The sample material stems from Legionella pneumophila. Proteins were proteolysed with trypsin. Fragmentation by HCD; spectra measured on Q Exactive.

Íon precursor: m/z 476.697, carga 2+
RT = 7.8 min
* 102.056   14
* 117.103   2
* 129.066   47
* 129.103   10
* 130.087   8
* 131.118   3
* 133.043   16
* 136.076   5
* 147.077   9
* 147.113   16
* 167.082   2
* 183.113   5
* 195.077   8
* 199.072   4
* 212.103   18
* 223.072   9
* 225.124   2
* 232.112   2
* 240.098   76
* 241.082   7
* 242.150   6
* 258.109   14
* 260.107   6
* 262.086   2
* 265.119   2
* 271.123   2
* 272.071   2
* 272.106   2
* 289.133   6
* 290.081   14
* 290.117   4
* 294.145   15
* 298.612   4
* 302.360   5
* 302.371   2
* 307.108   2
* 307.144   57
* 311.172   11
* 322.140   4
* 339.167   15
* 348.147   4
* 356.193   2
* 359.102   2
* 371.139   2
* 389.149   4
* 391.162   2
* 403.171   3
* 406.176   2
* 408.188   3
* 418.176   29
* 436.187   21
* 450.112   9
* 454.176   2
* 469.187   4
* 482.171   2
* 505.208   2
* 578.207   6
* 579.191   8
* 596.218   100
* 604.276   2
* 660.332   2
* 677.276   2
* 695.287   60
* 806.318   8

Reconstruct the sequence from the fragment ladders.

Converting the precursor at m/z 476.697 (2+) to neutral mass gives 951.379 Da.

Starting from water plus a proton (19.018), the y series reads from the C-terminus:
y1 147.113: +128.095 = K
y2 307.144: +160.031 = C(+57.02)
y3 436.187: +129.043 = E
y4 596.218: +160.031 = C(+57.02)
y5 695.287: +99.069 = V
Last y -> MH+ (whole peptide): 257.10 = possibly A + W, or C(+57.02) + P, or E + Q (order not shown)

Combined: (257.10 Da)VC(cam)EC(cam)K. These steps give only the mass of each gap.

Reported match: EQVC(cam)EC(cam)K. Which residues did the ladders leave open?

Gap 257.10 -> EQ (257.101)
The whole peptide comes to 951.379 Da, against 951.379 measured.

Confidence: confident, 99%
Labelled peaks:
596.218,y4
240.098,b2-H2O
695.287,y5
307.144,y2
418.176,y3-H2O
436.187,y3
133.043,immonium C(cam)
147.113,y1
339.167,b3-H2O
258.109,b2
102.056,a1
290.081,internal-C(cam)E
129.103,y1-H2O
450.112,internal-C(cam)EC(cam)
130.087,y1-NH3
806.318,y6-NH3
579.191,y4-NH3
241.082,b2-NH3
260.107,internal-VC(cam)
289.133,y2-H2O
578.207,y4-H2O
389.149,internal-VC(cam)E
298.612,y4++
348.147,y5++
290.117,y2-NH3
403.171,y6-H2O++
677.276,y5-H2O
371.139,internal-VC(cam)E-H2O
232.112,internal-VC(cam)-CO
272.071,internal-C(cam)E-H2O
262.086,internal-C(cam)E-CO